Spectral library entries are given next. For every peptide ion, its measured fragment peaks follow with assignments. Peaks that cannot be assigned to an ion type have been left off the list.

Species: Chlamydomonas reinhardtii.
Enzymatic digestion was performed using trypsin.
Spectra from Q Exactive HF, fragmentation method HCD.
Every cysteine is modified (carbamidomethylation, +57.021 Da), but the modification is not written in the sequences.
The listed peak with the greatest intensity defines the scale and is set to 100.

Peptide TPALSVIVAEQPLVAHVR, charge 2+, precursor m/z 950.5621
141.102 13 internal-PA-CO
158.092 12 y1-NH3
169.097 56 internal-PA
171.113 21 a2
175.120 45 y1
185.128 13 internal-AL
199.108 59 b2
252.134 15 b3-H2O
270.145 100 b3
274.187 16 y2
282.182 29 internal-PAL
355.232 15 a4
365.218 19 b4-H2O
383.229 26 b4
452.252 30 b5-H2O
470.262 39 b5
482.289 15 y4
551.324 40 b6-H2O
774.473 14 y7-NH3
791.492 42 y7
919.552 31 y8
1048.585 25 y9
1119.617 67 y10
1218.695 72 y11
1331.773 81 y12
1430.845 43 y13
1517.883 55 y14
Probability: 99%

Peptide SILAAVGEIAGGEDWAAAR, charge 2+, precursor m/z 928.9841
143.082 13 internal-AA
157.133 13 internal-LA-CO
159.092 13 W immonium
173.129 83 a2
175.119 67 y1
185.129 39 internal-LA
187.072 9 internal-GE
199.181 8 internal-IL-CO
201.123 75 b2
227.175 11 internal-IL
228.133 21 internal-AVG
242.151 15 internal-AAV
243.134 10 internal-EI
246.156 12 y2
256.165 31 internal-LAA
286.140 9 internal-VGE
296.197 17 b3-H2O
314.208 61 b3
317.194 12 y3
367.233 27 b4-H2O
385.246 25 b4
388.231 12 y4
438.271 21 b5-H2O
456.284 10 b5
574.310 100 y5
689.341 11 y6
875.410 14 y8
932.420 45 y9
1003.459 53 y10
1116.544 31 y11
1245.588 8 y12
1302.611 73 y13
1401.681 26 y14
1472.716 15 y15
Probability: 99%

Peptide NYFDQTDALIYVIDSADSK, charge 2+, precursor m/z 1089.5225
234.145 44 y2
250.119 100 a2
260.102 14 b2-H2O
278.114 28 b2
288.120 13 internal-TDA
300.154 17 internal-DAL
349.172 16 y3
420.211 15 y4
425.182 18 b3
507.242 34 y5
622.267 28 y6
735.353 27 y7
834.420 23 y8
997.483 25 y9
1110.572 15 y10
Probability: 99%

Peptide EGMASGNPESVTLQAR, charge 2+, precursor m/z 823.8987
158.092 20 y1-NH3
159.076 25 a2
175.119 100 y1
187.071 36 b2
227.104 18 internal-PE
242.150 14 internal-LQ
300.101 32 b3-H2O
318.113 24 b3
588.350 17 y5
687.418 13 y6
774.451 32 y7
1000.544 80 y9
1114.598 20 y10
1258.649 36 y12
Probability: 99%

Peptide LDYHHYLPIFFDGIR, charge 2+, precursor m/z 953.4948
136.076 34 Y immonium
143.118 8 internal-GI-CO
158.093 12 y1-NH3
171.113 7 internal-GI
175.119 54 y1
183.149 25 internal-LP-CO
201.123 6 a2
211.144 22 internal-LP
229.119 11 b2
247.128 7 internal-HH-CO
273.134 33 internal-YH-CO
275.126 13 internal-HH
301.128 35 internal-YH
345.225 100 y3
358.214 10 internal-PIF
414.212 6 internal-HYL
438.189 10 internal-YHH
501.246 21 a4
505.280 6 internal-PIFF
529.241 18 b4
638.302 21 a5
666.302 11 b5
801.372 7 a6
829.362 9 b6
964.525 56 y8
1077.610 25 y9
1240.670 37 y10
1377.740 24 y11
Probability: 99%

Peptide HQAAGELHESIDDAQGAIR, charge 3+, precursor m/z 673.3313
158.092 27 y1-NH3
159.077 9 internal-GE-CO
172.108 8 internal-QA-CO
175.119 100 y1
186.088 12 internal-QG
187.072 19 internal-GE
200.102 13 internal-QA
223.156 19 internal-LH-CO
239.114 15 internal-HE-CO
242.150 12 internal-GAI
249.099 44 b2-NH3
251.150 25 internal-LH
258.107 11 internal-AGE
266.124 46 b2
267.108 20 internal-HE
271.176 14 y2-NH3
315.130 13 internal-DAQ
319.152 13 b3-H2O
416.265 14 y4
422.705 16 b8^2
594.262 31 b6
615.356 60 y6
679.351 19 a7
707.354 23 b7
730.385 36 y7
845.405 21 y8
958.495 14 y9
1045.529 48 y10
1174.565 33 y11
Probability: 99%